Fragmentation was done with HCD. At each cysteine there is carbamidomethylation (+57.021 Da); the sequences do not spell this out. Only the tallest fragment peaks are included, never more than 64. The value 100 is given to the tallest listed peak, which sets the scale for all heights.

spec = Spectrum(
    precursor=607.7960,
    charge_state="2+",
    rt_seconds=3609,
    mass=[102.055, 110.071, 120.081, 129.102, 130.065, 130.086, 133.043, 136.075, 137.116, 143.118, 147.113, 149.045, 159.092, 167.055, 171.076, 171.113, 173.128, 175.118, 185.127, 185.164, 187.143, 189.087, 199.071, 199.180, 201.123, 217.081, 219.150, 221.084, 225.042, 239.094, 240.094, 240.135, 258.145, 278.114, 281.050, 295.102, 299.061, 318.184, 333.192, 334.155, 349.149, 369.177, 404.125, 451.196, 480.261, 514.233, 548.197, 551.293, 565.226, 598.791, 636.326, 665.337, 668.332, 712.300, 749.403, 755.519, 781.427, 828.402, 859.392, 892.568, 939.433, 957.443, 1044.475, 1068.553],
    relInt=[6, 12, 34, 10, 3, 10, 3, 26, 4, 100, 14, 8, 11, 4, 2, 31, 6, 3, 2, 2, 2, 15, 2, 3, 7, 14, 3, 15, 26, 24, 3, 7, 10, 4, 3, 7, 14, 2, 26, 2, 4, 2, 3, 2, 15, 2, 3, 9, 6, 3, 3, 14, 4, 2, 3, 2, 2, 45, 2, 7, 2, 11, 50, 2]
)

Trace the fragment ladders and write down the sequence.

The precursor has m/z 607.7960 and charge 2+, which gives a neutral mass of 1213.577 Da.

y ladder as read from the C-terminus, with water plus a proton (19.018) as the base:
y1 147.113: +128.095 = K
y2 333.192: +186.079 = W
y3 480.261: +147.069 = F
y4 551.293: +71.032 = A
y5 665.337: +114.044 = N
y6 828.402: +163.065 = Y
y7 957.443: +129.041 = E
y8 1044.475: +87.032 = S
Intact peptide (MH+) less the final y ion: 170.11 = a gap that may be A + V, or G + L/I (this step gives no order)

The b series goes from the N-terminus, and its starting value is a proton (1.007):
b2 171.113: +170.106 = a gap that may be A + V, or G + L/I (this step gives no order)
b3 258.145: +87.032 = S

Together the steps give [gap 170.106]SEYNAFWK, with each open stretch written as its mass.

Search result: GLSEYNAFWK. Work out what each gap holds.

The gap of 170.106 is GL, calculated 170.106.
Total: 1213.577 Da calculated, 1213.577 Da from the precursor.

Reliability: near certain, 99%
Fragment assignments: [(102.055, "E immonium"), (120.081, "F immonium"), (129.102, "y1-H2O"), (130.086, "y1-NH3"), (136.075, "Y immonium"), (143.118, "a2"), (147.113, "y1"), (159.092, "W immonium"), (171.113, "b2"), (173.128, "int. LS-CO"), (189.087, "int. SE-CO"), (199.071, "int. SE-H2O"), (201.123, "int. LS"), (217.081, "int. SE"), (240.135, "b3-H2O"), (258.145, "b3"), (278.114, "int. YN"), (333.192, "y2"), (334.155, "int. FW"), (349.149, "int. YNA"), (369.177, "b4-H2O"), (480.261, "y3"), (514.233, "y8-NH3++"), (551.293, "y4"), (598.791, "p-H2O++"), (665.337, "y5"), (828.402, "y6"), (939.433, "y7-H2O"), (957.443, "y7"), (1044.475, "y8")]